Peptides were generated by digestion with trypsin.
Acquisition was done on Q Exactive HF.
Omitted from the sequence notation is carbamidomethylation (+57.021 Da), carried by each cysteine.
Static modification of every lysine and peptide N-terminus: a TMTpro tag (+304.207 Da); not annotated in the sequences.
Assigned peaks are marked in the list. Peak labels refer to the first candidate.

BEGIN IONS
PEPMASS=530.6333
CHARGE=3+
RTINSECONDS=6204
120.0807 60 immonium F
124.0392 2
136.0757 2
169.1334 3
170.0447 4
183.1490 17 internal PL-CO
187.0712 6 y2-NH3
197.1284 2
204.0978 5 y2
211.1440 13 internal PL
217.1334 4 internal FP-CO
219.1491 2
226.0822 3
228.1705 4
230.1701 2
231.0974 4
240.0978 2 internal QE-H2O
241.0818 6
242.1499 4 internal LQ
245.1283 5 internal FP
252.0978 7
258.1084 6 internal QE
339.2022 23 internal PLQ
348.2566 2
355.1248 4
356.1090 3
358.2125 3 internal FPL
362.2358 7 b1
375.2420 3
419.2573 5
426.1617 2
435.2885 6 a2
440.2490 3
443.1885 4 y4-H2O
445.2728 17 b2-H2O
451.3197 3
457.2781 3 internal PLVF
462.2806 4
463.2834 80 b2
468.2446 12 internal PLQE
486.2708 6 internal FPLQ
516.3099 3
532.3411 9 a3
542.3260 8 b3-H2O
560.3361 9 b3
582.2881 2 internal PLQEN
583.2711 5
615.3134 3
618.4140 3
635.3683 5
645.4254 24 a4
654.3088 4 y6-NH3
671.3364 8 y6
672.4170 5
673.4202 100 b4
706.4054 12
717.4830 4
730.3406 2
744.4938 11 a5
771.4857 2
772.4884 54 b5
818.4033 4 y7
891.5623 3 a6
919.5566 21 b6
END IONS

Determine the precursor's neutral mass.
1588.878 Da, i.e. (m/z − 1.00728) × 3.

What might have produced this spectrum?
GTPLVFPLQENA
ID confidence: secure

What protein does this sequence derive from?
Sodium/hydrogen exchanger (Slc9a7, A0ABK0LXD6), residues 716 to 727.

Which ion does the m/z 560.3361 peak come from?
The ion b3 gives the peak at m/z 560.3361; it corresponds to the first 3 residues (GTP), charge 1+.

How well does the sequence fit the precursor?
The error is -0.3 ppm, given a calculated m/z of 530.6335.

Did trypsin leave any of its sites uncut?
No missed cleavages.